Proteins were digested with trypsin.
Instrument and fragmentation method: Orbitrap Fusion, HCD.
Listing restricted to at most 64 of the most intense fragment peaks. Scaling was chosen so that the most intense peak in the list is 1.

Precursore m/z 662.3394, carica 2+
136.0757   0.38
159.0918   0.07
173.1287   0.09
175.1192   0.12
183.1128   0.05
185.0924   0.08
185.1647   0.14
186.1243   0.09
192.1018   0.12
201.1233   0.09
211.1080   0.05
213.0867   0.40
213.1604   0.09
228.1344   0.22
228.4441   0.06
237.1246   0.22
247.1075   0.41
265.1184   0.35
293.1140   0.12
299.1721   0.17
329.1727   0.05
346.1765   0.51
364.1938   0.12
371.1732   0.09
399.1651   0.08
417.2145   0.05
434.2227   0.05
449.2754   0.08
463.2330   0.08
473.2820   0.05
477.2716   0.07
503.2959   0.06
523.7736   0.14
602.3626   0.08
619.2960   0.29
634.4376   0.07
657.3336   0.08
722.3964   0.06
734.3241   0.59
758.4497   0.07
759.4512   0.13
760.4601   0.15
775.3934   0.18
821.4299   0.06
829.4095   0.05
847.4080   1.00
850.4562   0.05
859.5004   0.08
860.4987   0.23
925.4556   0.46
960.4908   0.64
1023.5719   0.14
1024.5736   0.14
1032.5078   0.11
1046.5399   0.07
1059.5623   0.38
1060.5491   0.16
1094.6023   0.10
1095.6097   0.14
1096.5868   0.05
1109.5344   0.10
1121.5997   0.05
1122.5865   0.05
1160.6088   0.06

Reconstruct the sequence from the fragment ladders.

At charge 2+, a precursor m/z of 662.3394 gives a neutral mass of 1322.664 Da.

y series, read from the C-terminus, starting from water plus a proton (19.018):
y1 175.1192: +156.1014 = R
y3 434.2227: +259.1035 = possibly C(+57.02) + V, or M + Q (order not shown)
y5 619.2960: +185.0733 = possibly A + N, or G + Q (order not shown)
y6 734.3241: +115.0281 = D
y7 847.4080: +113.0839 = L/I
y8 960.4908: +113.0828 = L/I
y9 1059.5623: +99.0715 = V
y10 1160.6088: +101.0465 = T
What remains between the final y ion and the whole peptide (MH+)? 163.06 = Y

Reading from the N-terminal end, the b series starts at a proton (1.007):
b2 265.1184: +264.1111 = possibly T + Y (order not shown)
b4 477.2716: +212.1532 = possibly L/I + V (order not shown)

Putting the steps together: YTVLLD[185.0733][259.1035]R. This is not a full sequence. Read L as L or I.

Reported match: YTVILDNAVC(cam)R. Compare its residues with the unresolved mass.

185.0733 = NA (calculated 185.080)
259.1035 = VC(cam) (calculated 259.099)
Whole peptide: calculated 1322.665 Da, measured 1322.664.

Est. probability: 99%
Interpreted peaks: 847.41: y7, 960.49: y8, 734.32: y6, 346.18: b3-H2O, 247.11: b2-H2O, 1059.56: y9, 136.08: imm(Y), 265.12: b2, 619.30: y5, 237.12: a2, 185.16: internal-VI-CO, 175.12: y1, 201.12: internal-TV, 213.16: internal-VI, 173.13: internal-TV-CO, 449.28: a4, 477.27: b4, 1160.61: y10, 434.22: y3, 183.11: internal-TV-H2O
Probable second peptide in the scan: LNAYTGVVSLQR [z=2] - 228.13: b2, 299.17: b3, 503.30: y4, 602.36: y5, 758.45: y7, 859.50: y8